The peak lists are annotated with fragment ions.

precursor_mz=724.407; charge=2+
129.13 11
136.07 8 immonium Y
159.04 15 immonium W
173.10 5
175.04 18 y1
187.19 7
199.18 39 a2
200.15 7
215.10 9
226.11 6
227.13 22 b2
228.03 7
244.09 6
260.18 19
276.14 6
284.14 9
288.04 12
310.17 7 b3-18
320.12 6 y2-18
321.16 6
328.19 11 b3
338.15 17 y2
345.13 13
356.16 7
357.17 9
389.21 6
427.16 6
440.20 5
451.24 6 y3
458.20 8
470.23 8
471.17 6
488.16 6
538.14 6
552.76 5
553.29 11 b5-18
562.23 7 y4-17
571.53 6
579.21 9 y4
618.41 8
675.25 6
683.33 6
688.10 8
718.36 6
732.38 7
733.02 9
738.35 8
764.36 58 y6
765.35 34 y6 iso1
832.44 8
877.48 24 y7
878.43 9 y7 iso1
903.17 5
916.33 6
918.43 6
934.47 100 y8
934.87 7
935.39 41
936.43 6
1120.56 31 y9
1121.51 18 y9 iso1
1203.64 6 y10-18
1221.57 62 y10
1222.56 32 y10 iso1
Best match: IITWGIGQQIYR
Match probability: 0.99
Mods: none; Calculated mass: 1446.7983 Da; Share of listed intensity explained: 62%; Protein match: Polysaccharide pyruvyl transferase domain-containing protein (Tery_2508, Q111W0); Residues: 99-110; Organism: Trichodesmium erythraeum

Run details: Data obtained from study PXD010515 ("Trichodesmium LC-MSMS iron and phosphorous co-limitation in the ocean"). Sample organism: Trichodesmium erythraeum IMS101. The sample: strain: IMS101. The protein sample was treated with trypsin for digestion. Which instrument? Orbitrap Fusion. Fragment tolerance: 0.5 m/z.